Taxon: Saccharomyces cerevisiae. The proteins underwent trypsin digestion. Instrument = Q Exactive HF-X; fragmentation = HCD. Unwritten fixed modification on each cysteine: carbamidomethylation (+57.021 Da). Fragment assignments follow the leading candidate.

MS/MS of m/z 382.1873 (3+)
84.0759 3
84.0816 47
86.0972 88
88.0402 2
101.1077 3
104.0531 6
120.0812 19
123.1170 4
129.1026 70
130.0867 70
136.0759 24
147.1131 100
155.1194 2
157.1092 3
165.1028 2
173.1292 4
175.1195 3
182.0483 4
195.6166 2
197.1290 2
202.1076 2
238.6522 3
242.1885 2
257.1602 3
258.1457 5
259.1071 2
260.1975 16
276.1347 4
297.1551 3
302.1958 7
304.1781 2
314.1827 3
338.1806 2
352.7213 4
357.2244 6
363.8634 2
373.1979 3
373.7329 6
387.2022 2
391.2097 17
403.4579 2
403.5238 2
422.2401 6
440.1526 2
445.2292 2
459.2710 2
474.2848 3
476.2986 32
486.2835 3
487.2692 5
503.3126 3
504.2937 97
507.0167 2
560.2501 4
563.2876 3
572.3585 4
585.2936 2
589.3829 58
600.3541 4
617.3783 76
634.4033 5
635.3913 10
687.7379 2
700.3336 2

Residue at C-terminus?
K = lysine.

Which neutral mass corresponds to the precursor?
1143.540 Da, obtained as 3 × (m/z − 1.00728).

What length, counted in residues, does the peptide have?
A total of 9 residues.

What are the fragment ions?
y1 +K at 147.1131; y3 +FQ at 422.2401; y5 +DY at 700.3336; b3 +KNA at 314.1827; b5 +MD at 560.2501; y1-H2O at 129.1026; y1-NH3 at 130.0867; y2-H2O at 257.1602; y2-NH3 at 258.1457; b3-NH3 at 297.1551; a1 at 101.1077; imm(K-NH3) at 84.0816; imm(D) at 88.0402; imm(M) at 104.0531; imm(F) at 120.0812; imm(Y) at 136.0759

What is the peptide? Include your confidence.
1. KNAMDYFQK (0.98)

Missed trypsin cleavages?
Count: 1. Location: after K1.

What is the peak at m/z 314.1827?
The ion observed at m/z 314.1827 is b3. It represents the first 3 residues (KNA), charge 1+.